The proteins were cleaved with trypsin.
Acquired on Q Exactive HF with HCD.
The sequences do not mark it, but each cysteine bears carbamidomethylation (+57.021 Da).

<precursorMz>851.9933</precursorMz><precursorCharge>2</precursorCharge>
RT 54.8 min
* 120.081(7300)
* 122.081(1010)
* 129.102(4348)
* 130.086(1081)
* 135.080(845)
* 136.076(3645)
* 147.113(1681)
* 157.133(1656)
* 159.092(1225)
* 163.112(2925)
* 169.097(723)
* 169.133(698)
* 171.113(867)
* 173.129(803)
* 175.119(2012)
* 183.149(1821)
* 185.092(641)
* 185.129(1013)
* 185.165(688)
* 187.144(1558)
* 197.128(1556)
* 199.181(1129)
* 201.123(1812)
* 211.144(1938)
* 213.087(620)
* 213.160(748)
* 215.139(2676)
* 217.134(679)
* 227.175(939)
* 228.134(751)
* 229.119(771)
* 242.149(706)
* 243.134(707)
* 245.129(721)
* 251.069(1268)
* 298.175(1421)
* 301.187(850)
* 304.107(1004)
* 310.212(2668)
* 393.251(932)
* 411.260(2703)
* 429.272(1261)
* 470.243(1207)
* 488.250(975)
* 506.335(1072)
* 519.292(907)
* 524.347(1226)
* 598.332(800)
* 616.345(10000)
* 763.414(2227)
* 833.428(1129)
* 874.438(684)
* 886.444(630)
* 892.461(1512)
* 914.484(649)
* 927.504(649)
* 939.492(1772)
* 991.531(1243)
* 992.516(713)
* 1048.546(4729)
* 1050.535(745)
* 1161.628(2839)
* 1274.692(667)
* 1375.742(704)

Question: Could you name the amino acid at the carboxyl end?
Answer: Residue: lysine (K).

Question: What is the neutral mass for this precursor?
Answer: Multiplying (m/z − 1.00728) by 2 gives a neutral mass of 1701.972 Da.

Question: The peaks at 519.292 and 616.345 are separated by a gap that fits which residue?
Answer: Peak-to-peak difference 97.053; matches proline (P), residue mass 97.053.

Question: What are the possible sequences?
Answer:
1. LTLTLLGVEFPPFQK	confident, 99%

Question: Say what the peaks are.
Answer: 616.345 y5, 120.081 imm(F), 1048.546 y9, 129.102 y1-H2O, 1161.628 y10, 411.260 b4-H2O, 215.139 b2, 310.212 b3-H2O, 763.414 y6, 201.123 internal VE-CO, 147.113 y1, 187.144 a2, 197.128 b2-H2O, 892.461 y7, 429.272 b4, 991.531 y8, 524.347 b5-H2O, 470.243 internal PPFQ, 199.181 internal LL-CO, 130.086 y1-NH3, 227.175 internal LL, 519.292 y4, 171.113 internal LG, 229.119 internal VE, 245.129 internal FP, 874.438 y7-H2O, 217.134 internal FP-CO

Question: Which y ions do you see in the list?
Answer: y1, y4, y5, y6, y7, y8, y9 and y10.

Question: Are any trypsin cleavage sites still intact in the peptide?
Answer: No site was missed.

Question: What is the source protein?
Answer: C2 domain-containing protein (pdam_00004157, A0A3M6TWL1, Pocillopora damicornis), residues 153 to 167; number of other genes with the same peptide: 1.